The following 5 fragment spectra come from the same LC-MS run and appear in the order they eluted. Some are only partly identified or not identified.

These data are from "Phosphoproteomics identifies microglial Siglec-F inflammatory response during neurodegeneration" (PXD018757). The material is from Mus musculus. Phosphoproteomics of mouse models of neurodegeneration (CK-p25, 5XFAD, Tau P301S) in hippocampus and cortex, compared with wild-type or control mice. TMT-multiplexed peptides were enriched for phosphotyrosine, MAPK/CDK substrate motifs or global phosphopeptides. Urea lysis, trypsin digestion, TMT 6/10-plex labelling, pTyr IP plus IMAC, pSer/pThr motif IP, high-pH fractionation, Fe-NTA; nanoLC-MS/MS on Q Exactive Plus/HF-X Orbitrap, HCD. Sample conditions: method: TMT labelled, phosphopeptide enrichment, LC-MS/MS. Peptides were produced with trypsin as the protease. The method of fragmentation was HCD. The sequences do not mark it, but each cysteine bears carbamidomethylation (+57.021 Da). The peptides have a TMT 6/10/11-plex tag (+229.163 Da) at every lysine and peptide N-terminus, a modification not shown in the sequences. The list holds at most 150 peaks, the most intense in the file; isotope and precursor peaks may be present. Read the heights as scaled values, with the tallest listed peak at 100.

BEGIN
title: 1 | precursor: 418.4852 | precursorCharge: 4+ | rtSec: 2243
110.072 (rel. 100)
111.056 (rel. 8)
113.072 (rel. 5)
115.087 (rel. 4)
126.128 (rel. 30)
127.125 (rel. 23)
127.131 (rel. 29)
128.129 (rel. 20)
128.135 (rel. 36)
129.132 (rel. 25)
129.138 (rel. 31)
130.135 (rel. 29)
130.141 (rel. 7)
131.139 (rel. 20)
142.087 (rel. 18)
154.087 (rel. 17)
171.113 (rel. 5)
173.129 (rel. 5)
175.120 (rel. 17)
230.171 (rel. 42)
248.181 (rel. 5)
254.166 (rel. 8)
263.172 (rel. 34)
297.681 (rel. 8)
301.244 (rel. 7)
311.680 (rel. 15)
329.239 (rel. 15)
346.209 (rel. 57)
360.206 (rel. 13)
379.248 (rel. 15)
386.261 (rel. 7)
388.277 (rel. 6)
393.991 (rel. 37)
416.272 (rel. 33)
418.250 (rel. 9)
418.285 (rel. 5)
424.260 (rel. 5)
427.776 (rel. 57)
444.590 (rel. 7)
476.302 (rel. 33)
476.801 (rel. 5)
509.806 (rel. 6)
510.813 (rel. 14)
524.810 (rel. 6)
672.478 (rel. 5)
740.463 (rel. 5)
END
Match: VSHS(ph)PPPKQR
Confidence: near certain, 99%
Error: +2.8 ppm; Intensity explained: 75%
What each peak is: 110.072 [immonium H] | 427.776 [y5++] | 230.171 [cleaved tag] | 393.991 [parent-H3PO4++++] | 128.135 [reporter] | 416.272 [b2] | 476.302 [y6++] | 129.138 [reporter] | 126.128 [reporter] | 127.131 [reporter] | 130.135 [reporter] | 129.132 [reporter] | 127.125 [reporter] | 128.129 [reporter] | 131.139 [reporter] | 175.120 [y1] | 329.239 [b1] | 311.680 [b4-H3PO4++] | 379.248 [y4++] | 510.813 [y7-H3PO4++] | 360.206 [b5-H3PO4++] | 130.141 [reporter] | 301.244 [a1] | 388.277 [a2] | 476.801 [y6++ 13C] | 740.463 [y4-NH3]

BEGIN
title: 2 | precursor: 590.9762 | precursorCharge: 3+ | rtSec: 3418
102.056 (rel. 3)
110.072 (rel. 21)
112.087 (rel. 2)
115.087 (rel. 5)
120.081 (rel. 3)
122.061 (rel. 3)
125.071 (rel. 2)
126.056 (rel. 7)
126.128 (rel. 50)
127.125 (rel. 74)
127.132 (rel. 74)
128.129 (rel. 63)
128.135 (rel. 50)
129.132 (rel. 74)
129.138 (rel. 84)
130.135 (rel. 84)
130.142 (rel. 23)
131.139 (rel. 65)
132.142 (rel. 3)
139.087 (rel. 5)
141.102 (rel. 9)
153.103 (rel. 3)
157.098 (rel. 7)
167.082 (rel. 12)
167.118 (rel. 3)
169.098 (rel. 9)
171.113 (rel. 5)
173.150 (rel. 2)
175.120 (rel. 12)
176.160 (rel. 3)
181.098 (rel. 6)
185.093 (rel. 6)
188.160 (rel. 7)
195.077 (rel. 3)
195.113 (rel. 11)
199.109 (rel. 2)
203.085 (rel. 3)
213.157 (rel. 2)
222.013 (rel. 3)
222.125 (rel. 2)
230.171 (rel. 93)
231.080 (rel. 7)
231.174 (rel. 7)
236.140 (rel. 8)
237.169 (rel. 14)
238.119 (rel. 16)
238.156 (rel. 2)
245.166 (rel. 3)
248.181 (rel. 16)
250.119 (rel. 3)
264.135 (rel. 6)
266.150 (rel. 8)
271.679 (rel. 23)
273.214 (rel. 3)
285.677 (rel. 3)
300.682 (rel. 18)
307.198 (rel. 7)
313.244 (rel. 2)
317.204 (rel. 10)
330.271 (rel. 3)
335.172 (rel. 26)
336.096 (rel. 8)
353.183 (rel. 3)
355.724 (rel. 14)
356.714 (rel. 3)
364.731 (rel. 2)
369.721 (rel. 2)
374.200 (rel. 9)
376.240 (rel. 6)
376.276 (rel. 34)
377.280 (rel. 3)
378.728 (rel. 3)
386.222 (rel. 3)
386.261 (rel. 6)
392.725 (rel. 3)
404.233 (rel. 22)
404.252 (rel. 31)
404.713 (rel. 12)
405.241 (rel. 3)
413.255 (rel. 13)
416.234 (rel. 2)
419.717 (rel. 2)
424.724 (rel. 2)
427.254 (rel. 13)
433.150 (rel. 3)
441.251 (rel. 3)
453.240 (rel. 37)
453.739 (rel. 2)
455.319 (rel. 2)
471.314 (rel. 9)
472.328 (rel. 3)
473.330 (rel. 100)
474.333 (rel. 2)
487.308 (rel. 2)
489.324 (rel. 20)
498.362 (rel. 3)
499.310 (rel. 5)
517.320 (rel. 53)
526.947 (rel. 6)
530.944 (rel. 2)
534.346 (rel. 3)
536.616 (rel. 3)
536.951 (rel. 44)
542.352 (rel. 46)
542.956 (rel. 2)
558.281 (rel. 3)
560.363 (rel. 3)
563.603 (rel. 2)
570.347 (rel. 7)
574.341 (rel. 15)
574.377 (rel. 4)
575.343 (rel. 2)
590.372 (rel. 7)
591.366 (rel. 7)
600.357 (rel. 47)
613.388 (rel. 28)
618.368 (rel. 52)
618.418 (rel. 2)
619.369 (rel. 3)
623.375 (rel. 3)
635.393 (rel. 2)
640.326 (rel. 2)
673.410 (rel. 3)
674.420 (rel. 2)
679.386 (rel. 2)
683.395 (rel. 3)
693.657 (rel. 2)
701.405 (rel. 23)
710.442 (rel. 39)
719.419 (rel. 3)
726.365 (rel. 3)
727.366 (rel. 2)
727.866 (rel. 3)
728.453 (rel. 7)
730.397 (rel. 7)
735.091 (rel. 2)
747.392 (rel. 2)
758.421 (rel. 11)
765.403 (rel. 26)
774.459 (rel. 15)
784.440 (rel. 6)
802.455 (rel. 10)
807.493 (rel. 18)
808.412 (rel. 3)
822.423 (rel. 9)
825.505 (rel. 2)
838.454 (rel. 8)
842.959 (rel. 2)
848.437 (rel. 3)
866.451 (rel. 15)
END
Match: SSITM(ox)TPPAS(ph)PK
Confidence: near certain, 99%
Error: +1.5 ppm; Intensity explained: 75%
What each peak is: 473.330 [y2] | 230.171 [cleaved tag] | 130.135 [reporter] | 129.138 [reporter] | 127.132 [reporter] | 127.125 [reporter] | 129.132 [reporter] | 131.139 [reporter] | 128.129 [reporter] | 517.320 [b3] | 618.368 [b4] | 126.128 [reporter] | 128.135 [reporter] | 600.357 [b4-H2O] | 542.352 [y3-H3PO4] | 710.442 [y5-H3PO4] | 453.240 [y6++] | 376.276 [y1] | 404.252 [y6-H3PO4++] | 613.388 [y4-H3PO4] | 765.403 [b5] | 701.405 [b5-CH4SO] | 271.679 [y3-H3PO4++] | 130.142 [reporter] | 404.233 [b2] | 489.324 [a3] | 807.493 [y6-H3PO4] | 866.451 [b6] | 355.724 [y5-H3PO4++] | 237.169 [y2++] | 404.713 [y5++] | 195.113 [int PP] | 802.455 [b6-CH4SO] | 317.204 [b1] | 169.098 [int PA] | 141.102 [int PA-CO] | 838.454 [a6] | 336.096 [int PAS(ph)] | 266.150 [int PPA] | 231.174 [cleaved tag 13C] | 590.372 [a4] | 307.198 [y4-H3PO4++] | 181.098 [int TP-H2O] | 376.240 [a2] | 171.113 [int TP-CO] | 499.310 [b3-H2O] | 848.437 [b6-H2O] | 386.222 [b2-H2O] | 167.118 [int PP-CO] | 619.369 [b4 13C] | 433.150 [int PPAS(ph)] | 132.142 [reporter 13C] | 727.866 [y11++] | 377.280 [y1 13C] | 808.412 [y5] | 747.392 [b5-H2O] | 455.319 [y2-H2O] | 474.333 [y2 13C] | 199.109 [int TP] | 640.326 [y3] | 453.739 [y6++ 13C]

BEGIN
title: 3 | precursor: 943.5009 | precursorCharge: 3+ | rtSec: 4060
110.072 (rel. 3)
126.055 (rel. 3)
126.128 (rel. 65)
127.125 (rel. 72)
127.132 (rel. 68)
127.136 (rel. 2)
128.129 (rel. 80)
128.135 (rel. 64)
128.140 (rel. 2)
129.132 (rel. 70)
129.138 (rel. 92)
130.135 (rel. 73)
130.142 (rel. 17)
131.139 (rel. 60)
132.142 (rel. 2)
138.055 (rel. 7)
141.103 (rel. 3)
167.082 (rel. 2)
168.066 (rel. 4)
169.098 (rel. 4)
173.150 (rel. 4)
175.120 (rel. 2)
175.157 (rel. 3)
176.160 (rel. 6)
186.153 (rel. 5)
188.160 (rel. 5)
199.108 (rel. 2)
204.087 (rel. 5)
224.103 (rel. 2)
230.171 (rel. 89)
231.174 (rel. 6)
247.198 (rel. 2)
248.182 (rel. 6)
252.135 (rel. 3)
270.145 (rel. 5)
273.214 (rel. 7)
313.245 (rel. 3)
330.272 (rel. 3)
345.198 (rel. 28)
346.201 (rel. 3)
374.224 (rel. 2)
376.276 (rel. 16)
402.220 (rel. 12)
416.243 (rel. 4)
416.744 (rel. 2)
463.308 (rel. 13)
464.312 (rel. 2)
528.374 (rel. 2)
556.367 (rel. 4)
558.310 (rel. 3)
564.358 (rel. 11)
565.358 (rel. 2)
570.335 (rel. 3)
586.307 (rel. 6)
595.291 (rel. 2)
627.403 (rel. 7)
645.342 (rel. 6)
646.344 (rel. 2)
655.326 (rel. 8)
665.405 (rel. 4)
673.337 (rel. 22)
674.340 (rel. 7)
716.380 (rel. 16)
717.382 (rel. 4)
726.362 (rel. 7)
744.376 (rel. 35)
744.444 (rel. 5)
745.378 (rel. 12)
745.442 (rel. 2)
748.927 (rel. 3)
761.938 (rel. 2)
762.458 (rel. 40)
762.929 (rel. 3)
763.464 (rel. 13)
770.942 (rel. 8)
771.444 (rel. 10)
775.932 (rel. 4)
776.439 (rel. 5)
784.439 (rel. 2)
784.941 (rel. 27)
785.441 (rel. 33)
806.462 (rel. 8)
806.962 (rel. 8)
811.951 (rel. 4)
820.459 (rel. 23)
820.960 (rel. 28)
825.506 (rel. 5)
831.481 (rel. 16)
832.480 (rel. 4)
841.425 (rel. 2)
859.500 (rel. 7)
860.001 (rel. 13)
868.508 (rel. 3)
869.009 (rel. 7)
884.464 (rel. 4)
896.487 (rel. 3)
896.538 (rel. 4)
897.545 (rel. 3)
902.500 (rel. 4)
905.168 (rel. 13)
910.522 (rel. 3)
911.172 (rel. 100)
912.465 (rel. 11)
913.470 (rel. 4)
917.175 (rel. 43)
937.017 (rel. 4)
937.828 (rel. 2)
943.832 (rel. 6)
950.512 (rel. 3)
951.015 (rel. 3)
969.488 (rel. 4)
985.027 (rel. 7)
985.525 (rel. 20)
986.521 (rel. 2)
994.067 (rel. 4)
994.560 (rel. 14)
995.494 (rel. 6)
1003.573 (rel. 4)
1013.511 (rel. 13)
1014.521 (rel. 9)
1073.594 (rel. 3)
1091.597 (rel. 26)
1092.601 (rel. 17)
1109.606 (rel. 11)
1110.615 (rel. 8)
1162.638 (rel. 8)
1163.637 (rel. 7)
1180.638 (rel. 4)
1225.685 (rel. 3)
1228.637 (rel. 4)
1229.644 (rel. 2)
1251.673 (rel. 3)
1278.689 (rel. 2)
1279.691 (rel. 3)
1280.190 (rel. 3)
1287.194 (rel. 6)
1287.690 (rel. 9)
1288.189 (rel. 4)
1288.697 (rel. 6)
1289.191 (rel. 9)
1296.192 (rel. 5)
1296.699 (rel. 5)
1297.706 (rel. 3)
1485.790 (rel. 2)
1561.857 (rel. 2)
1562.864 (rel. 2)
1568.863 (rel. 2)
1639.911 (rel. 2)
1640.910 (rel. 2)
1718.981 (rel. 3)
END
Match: DGPSSAPATPTKAPYS(ph)PTTSK
Confidence: near certain, 99%
Error: +6.9 ppm; Intensity explained: 76%
What each peak is: 129.138 [reporter] | 230.171 [cleaved tag] | 128.129 [reporter] | 130.135 [reporter] | 127.125 [reporter] | 129.132 [reporter] | 127.132 [reporter] | 126.128 [reporter] | 128.135 [reporter] | 131.139 [reporter] | 762.458 [y5] | 744.376 [b6] | 785.441 [b12++ 13C] | 345.198 [b1] | 820.960 [b13++ 13C] | 784.941 [b12++] | 1091.597 [y8-H3PO4] | 820.459 [b13++] | 673.337 [b5] | 985.525 [y14-H2O++] | 130.142 [reporter] | 1092.601 [y8-H3PO4 13C] | 376.276 [y1] | 716.380 [a6] | 831.481 [y6-H3PO4] | 860.001 [y12-H3PO4++ 13C] | 1013.511 [b9] | 463.308 [y2] | 763.464 [y5 13C] | 402.220 [b2] | 745.378 [b6 13C] | 564.358 [y3] | 912.465 [b8] | 1014.521 [b9 13C] | 655.326 [b5-H2O] | 1162.638 [y9-H3PO4] | 1163.637 [y9-H3PO4 13C] | 726.362 [b6-H2O] | 859.500 [y12-H3PO4++] | 627.403 [int PTKA] | 674.340 [b5 13C] | 985.027 [b16-H3PO4++] | 995.494 [b9-H2O] | 586.307 [b4] | 645.342 [a5] | 231.174 [cleaved tag 13C] | 776.439 [b12-H2O++ 13C] | 270.145 [int PAT] | 744.444 [y5-H2O] | 825.506 [int PATPTK] | 775.932 [b12-H2O++] | 665.405 [y4] | 832.480 [y6-H3PO4 13C] | 169.098 [int AP] | 913.470 [b8 13C] | 556.367 [int PTK] | 884.464 [a8] | 717.382 [a6 13C] | 416.243 [y6-H3PO4++] | 994.067 [y15-H3PO4++] | 811.951 [b13-NH3++] | 558.310 [a4] | 346.201 [b1 13C] | 951.015 [b15++ 13C] | 141.103 [int AP-CO] | 950.512 [b15++] | 252.135 [int PAT-H2O] | 374.224 [a2] | 937.828 [parent-NH3+++] | 646.344 [a5 13C] | 127.136 [reporter] | 199.108 [int TP] | 841.425 [b7] | 464.312 [y2 13C] | 1639.911 [b13] | 416.744 [y6-H3PO4++ 13C] | 565.358 [y3 13C] | 1568.863 [b12] | 1640.910 [b13 13C] | 595.291 [y8++] | 132.142 [reporter 13C] | 745.442 [y5-H2O 13C] | 128.140 [reporter]

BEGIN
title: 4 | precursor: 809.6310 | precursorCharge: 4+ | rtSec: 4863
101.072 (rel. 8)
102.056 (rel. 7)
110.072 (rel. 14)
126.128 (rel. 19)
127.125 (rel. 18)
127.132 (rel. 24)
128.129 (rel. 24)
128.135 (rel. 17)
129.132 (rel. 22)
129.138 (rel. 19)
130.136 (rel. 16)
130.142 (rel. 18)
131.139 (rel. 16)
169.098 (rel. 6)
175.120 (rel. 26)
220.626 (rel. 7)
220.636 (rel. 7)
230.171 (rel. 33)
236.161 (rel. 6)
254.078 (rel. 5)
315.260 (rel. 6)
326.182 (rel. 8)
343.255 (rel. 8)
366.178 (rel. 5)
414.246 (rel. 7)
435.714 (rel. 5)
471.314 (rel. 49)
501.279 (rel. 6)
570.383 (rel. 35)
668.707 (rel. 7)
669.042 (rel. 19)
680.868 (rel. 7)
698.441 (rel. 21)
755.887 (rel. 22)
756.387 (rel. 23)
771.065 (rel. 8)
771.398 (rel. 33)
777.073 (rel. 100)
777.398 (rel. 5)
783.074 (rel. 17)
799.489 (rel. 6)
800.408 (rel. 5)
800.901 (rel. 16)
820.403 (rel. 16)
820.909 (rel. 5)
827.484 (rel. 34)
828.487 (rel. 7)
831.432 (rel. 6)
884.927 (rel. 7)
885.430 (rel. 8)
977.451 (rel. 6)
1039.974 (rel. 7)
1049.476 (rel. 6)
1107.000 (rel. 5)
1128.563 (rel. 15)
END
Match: IQVQEVDGS(ph)SDEEPERPAEASATSAPAR
Confidence: toss-up, 50%
Alternatives: IQVQEVDGSS(ph)DEEPERPAEASATSAPAR, long shot, 35%
Localization is not certain.
What each peak is (first sequence): 471.314 [b2] | 570.383 [b3] | 827.484 [b5] | 230.171 [cleaved tag] | 175.120 [y1] | 127.132 [reporter] | 128.129 [reporter] | 756.387 [y15++ 13C] | 129.132 [reporter] | 755.887 [y15++] | 698.441 [b4] | 126.128 [reporter] | 129.138 [reporter] | 127.125 [reporter] | 130.142 [reporter] | 128.135 [reporter] | 820.403 [y16++] | 131.139 [reporter] | 130.136 [reporter] | 1128.563 [y12] | 326.182 [y3-NH3] | 885.430 [y17++ 13C] | 101.072 [immonium Q] | 343.255 [b1] | 884.927 [y17++] | 414.246 [y4] | 102.056 [immonium E] | 828.487 [b5 13C] | 315.260 [a1] | 501.279 [y5] | 799.489 [a5] | 977.451 [y19-NH3++] | 831.432 [y9] | 169.098 [int PA] | 820.909 [y16++ 13C]

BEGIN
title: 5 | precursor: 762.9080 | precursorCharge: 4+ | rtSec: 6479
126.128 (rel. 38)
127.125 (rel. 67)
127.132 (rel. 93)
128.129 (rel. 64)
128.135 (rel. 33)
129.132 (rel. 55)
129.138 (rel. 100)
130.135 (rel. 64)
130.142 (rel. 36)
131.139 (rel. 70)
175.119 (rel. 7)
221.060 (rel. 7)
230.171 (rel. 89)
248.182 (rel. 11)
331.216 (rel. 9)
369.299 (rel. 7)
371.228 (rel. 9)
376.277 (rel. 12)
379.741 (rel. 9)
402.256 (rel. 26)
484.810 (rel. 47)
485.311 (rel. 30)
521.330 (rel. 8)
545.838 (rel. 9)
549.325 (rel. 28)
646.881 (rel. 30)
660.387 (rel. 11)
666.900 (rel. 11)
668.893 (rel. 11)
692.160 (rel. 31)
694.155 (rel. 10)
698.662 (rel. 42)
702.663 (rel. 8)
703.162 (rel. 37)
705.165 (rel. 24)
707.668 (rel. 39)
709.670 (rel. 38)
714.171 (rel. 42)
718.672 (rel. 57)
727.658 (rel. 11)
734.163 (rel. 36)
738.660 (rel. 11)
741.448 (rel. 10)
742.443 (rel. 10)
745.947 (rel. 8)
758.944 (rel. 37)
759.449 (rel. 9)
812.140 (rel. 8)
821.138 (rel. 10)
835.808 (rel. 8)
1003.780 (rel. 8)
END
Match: TAFPSKLETT(ph)PTTS(ph)PLPERK
Confidence: toss-up, 55%
Alternatives: TAFPSKLETT(ph)PTT(ph)SPLPERK, long shot, 10%; TAFPSKLETT(ph)PT(ph)TSPLPERK, long shot, 10%; TAFPSKLET(ph)TPTTS(ph)PLPERK, long shot, 10%
Localization is not certain.
What each peak is (first sequence): 129.138 [reporter] | 127.132 [reporter] | 230.171 [cleaved tag] | 131.139 [reporter] | 127.125 [reporter] | 130.135 [reporter] | 128.129 [reporter] | 129.132 [reporter] | 484.810 [y6++] | 126.128 [reporter] | 758.944 [b10-H3PO4++] | 130.142 [reporter] | 128.135 [reporter] | 485.311 [y6++ 13C] | 549.325 [b3] | 402.256 [b2] | 376.277 [y1] | 666.900 [b8++] | 668.893 [y10-H3PO4++] | 741.448 [y4-NH3] | 759.449 [b10-H3PO4++ 13C] | 379.741 [y4++] | 371.228 [y4-NH3++] | 331.216 [b1] | 545.838 [b6++] | 521.330 [a3]